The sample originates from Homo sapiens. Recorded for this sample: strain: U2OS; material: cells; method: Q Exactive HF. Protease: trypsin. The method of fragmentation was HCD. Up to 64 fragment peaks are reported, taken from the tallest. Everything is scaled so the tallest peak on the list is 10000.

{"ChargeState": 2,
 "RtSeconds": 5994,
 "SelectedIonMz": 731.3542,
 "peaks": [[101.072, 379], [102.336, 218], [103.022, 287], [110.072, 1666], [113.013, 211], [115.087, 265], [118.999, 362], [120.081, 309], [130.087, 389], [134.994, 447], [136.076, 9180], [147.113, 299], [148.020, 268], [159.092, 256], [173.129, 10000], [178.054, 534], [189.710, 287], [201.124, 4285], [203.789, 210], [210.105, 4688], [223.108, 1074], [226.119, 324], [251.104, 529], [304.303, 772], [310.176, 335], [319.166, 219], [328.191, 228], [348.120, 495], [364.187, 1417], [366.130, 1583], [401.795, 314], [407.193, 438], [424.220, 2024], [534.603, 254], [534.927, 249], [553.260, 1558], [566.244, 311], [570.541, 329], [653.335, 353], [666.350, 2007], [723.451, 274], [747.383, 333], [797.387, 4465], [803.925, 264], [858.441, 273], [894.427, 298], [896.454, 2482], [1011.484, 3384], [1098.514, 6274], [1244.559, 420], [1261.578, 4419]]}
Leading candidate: SLYSDVMLENYK
Posterior probability: 0.99
Formula: C65H100N14O22S
Taxon: Homo sapiens
Measured neutral mass: 1460.694 Da
Peak annotations:
mz,ion
147.11,y1
310.18,y2
424.22,y3
553.26,y4
666.35,y5
797.39,y6
896.45,y7
1011.48,y8
1098.51,y9
1261.58,y10
201.12,b2
364.19,b3
566.24,b5
130.09,y1-NH3
407.19,y3-NH3
1244.56,y10-NH3
173.13,a2
223.11,internal YS-CO
251.10,internal YS
348.12,internal YSD-H2O
366.13,internal YSD
136.08,imm Y